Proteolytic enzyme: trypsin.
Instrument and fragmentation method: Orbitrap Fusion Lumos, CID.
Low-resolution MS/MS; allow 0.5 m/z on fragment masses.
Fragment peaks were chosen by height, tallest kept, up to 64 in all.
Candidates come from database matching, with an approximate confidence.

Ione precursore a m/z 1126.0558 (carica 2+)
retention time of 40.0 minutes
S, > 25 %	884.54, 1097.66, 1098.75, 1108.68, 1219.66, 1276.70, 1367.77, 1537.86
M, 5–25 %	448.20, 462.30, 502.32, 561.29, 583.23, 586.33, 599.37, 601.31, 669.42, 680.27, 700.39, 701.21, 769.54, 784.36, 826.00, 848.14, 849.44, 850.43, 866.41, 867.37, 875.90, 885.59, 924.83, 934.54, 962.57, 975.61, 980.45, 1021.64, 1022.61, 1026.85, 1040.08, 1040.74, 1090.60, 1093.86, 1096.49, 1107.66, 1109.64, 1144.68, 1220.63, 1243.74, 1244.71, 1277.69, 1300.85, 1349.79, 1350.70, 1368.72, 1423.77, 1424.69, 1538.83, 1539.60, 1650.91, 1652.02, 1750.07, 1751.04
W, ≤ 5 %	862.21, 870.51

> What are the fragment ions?
y4+ 462.30, y5+ +H 599.37, y6+ +T 700.39, y8+ +PS 884.54, y9+ +H 1021.64, y11+ +PT 1219.66, y12+ +G 1276.70, y13+ +F 1423.77, y14+ +N 1537.86, y15+ +I 1650.91, y15++ 826.00, y16+ +V 1750.07, y16++ 875.90, y19++ +ETV 1040.08, y20++ +D 1097.66, b5+ 502.32, b6+ +V 601.31, b13+ 1367.77, b6-H2O+ 583.23, b13-H2O+ 1349.79, y8+ isotope 885.59, y9+ isotope 1022.61, y11+ isotope 1220.63, y12+ isotope 1277.69, b13+ isotope 1368.72, y13+ isotope 1424.69, y14+ isotope 1538.83, y15+ isotope 1652.02, y16+ isotope 1751.04

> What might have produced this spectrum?
GDETVVINFGPTHPSTHGVMR
Match confidence: 99%